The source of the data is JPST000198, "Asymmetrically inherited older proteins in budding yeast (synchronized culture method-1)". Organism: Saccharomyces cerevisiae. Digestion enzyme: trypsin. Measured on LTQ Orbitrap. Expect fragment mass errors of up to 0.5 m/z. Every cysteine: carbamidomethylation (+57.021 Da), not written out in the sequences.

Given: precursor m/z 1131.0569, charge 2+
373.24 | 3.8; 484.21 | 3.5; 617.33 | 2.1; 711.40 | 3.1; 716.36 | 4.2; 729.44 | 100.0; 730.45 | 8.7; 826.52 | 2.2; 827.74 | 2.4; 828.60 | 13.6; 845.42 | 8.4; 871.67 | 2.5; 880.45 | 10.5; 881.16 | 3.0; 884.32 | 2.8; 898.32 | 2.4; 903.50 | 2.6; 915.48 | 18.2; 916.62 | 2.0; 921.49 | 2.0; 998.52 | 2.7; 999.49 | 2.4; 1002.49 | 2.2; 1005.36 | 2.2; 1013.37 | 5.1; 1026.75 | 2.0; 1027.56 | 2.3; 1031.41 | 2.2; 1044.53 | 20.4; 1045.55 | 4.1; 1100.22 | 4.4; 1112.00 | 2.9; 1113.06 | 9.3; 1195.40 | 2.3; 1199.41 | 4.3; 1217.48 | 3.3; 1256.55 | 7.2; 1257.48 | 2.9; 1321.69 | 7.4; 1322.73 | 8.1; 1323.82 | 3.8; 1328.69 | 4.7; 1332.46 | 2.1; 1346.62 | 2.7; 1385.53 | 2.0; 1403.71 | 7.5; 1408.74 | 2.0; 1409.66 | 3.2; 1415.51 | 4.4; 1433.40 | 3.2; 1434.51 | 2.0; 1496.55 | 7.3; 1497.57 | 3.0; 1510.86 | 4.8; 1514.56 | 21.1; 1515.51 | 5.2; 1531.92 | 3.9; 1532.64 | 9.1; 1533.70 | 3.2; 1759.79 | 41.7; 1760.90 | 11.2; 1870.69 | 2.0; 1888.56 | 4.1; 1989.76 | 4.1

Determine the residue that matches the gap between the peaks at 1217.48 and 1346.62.
The two peaks differ by 129.14; this matches glutamate (E), residue mass 129.04.

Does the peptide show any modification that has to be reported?
No, none.

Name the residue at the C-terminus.
Arginine, written R.

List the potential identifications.
WDTVPMQFLVESVPQMTPR
P(correct): 0.99

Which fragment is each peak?
m/z 373.24: y3
m/z 484.21: b4-H2O
m/z 711.40: y6-H2O
m/z 729.44: y6
m/z 828.60: y7
m/z 880.45: y15++
m/z 898.32: y8-NH3
m/z 915.48: y8
m/z 916.62: y8 iso1
m/z 1005.36: b8
m/z 1027.56: y9-NH3
m/z 1044.53: y9
m/z 1045.55: y9 iso1
m/z 1217.48: b10
m/z 1256.55: y11
m/z 1257.48: y11 iso1
m/z 1328.69: b11-H2O
m/z 1346.62: b11
m/z 1403.71: y12
m/z 1514.56: b13-H2O or y13-NH3
m/z 1531.92: y13
m/z 1532.64: b13
m/z 1533.70: b13 iso1
m/z 1759.79: y15
m/z 1760.90: y15 iso1
m/z 1989.76: b17